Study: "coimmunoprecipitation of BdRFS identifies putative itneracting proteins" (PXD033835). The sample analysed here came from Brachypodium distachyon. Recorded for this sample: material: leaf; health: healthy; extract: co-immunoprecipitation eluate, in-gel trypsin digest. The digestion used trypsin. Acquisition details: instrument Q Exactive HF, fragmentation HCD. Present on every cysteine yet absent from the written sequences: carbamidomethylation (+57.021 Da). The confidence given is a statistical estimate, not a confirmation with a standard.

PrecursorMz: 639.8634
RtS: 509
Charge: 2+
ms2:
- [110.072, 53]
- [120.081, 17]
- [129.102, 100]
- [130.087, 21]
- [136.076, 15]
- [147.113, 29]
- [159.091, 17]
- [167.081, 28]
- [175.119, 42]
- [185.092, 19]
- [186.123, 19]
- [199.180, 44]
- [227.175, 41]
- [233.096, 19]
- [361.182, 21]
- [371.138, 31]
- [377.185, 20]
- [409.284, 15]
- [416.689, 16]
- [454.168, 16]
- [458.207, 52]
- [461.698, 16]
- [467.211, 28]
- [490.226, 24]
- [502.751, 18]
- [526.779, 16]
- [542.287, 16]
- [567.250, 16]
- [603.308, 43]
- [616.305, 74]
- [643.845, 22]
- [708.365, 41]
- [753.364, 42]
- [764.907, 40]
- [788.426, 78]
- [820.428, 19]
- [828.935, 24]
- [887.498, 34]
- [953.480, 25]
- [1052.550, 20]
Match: LIVTVHPSAGER [very high]
Molecular formula: C56H95N17O17; Calculated mass: 1277.7092 Da; Mass error: +2.4 ppm; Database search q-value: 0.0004; Source protein: Cysteine synthase (LOC100835065, I1IVG1); Position in protein: 344-355; Protein's organism: Brachypodium distachyon; Observed mass: 1277.712 Da; Residues the ladder does not order: T4-V5, P7-A9, G10-E11
Labelled peaks: 175.119 -> y1, 361.182 -> y3, 616.305 -> y6, 753.364 -> y7, 377.185 -> y7 2+, 953.480 -> y9, 1052.550 -> y10, 526.779 -> y10 2+, 227.175 -> b2, 409.284 -> b4-H2O, 199.180 -> a2, 110.072 -> Imm-H